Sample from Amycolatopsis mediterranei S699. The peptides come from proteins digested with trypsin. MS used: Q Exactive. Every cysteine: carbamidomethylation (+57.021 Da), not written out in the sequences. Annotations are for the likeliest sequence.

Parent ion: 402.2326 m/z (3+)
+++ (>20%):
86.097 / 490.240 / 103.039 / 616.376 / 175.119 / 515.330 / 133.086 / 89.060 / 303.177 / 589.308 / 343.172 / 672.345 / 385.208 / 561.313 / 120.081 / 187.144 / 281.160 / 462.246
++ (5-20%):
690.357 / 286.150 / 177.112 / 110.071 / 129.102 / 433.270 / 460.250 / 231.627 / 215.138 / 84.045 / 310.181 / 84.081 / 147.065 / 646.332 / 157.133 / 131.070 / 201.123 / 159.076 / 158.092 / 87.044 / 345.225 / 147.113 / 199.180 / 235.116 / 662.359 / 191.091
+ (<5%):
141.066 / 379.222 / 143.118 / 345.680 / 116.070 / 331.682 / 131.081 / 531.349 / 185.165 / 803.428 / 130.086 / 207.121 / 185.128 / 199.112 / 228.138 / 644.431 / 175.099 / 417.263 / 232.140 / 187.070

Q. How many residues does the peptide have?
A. A total of 10 residues.

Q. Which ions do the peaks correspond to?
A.
* 175.119 = y1 +R
* 303.177 = y2 +Q
* 515.330 = y4 +LV
* 616.376 = y5 +T
* 343.172 = b3 +ARD
* 490.240 = b4 +F
* 589.308 = b5 +V
* 690.357 = b6 +T
* 345.680 = b6++
* 158.092 = y1-NH3
* 286.150 = y2-NH3
* 672.345 = b6-H2O
* 462.246 = a4
* 561.313 = a5
* 662.359 = a6
* 187.144 = int TL-CO
* 201.123 = int VT
* 215.138 = int TL
* 84.045 = imm(Q-NH3)
* 86.097 = imm(L/I)
* 120.081 = imm(F)

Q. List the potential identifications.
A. {"ARDFVTLVQR": "firm"}

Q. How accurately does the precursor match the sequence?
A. m/z (calc) = 402.2314; error = +3.0 ppm.

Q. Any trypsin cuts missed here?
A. Uncut after R2; total 1.